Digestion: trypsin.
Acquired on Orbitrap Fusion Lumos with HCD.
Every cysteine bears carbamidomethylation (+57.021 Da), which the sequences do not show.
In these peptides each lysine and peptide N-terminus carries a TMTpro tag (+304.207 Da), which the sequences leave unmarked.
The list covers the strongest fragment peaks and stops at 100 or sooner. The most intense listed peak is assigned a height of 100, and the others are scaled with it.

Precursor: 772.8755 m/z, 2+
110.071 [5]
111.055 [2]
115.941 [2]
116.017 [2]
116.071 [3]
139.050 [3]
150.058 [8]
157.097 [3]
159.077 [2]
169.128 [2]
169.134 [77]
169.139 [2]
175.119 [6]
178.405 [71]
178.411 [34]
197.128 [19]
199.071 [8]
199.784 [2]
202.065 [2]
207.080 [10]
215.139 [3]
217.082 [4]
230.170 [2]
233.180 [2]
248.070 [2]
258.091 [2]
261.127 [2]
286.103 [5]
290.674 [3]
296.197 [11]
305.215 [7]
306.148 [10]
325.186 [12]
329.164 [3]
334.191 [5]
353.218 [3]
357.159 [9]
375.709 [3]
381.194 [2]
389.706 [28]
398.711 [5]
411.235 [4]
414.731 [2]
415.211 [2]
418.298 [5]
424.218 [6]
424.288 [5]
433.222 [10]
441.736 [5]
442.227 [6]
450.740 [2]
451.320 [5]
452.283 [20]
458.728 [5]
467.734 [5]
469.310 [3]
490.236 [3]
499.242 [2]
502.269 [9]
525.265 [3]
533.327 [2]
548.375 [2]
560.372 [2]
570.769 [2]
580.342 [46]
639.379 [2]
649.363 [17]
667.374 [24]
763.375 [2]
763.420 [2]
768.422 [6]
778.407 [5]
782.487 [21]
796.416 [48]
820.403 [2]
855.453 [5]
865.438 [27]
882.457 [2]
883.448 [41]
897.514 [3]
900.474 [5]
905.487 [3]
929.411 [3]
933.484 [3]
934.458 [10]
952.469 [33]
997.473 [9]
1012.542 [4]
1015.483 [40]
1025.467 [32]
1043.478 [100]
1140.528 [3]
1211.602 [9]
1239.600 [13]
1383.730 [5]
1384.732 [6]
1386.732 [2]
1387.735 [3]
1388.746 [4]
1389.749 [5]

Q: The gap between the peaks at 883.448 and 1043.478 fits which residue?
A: Taking the difference yields 160.030, in agreement with cysteine (C) with carbamidomethylation, residue mass 160.031.

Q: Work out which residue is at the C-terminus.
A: The residue is methionine (M).

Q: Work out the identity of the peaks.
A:
* 150.06 = y1
* 207.08 = y2
* 306.15 = y3
* 502.27 = y5
* 452.28 = b1
* 580.34 = b2
* 667.37 = b3
* 796.42 = b4
* 883.45 = b5
* 1043.48 = b6
* 1140.53 = b7
* 1239.60 = b8
* 649.36 = b3-H2O
* 778.41 = b4-H2O
* 865.44 = b5-H2O
* 1025.47 = b6-H2O
* 424.29 = a1
* 639.38 = a3
* 768.42 = a4
* 855.45 = a5
* 1015.48 = a6
* 1211.60 = a8
* 157.10 = internal VG
* 169.13 = internal PV-CO
* 197.13 = internal PV
* 199.07 = internal SE-H2O
* 217.08 = internal SE
* 248.07 = internal SC
* 258.09 = internal CP
* 296.20 = internal PVV
* 353.22 = internal PVVG
* 357.16 = internal CPV
* 305.22 = tag ion

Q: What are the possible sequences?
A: FQSESCPVVGM
Estimated probability: 0.99

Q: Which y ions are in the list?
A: y1, y2, y3 and y5.

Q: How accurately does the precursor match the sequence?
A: Error +1.9 ppm vs. calculated m/z 772.8740.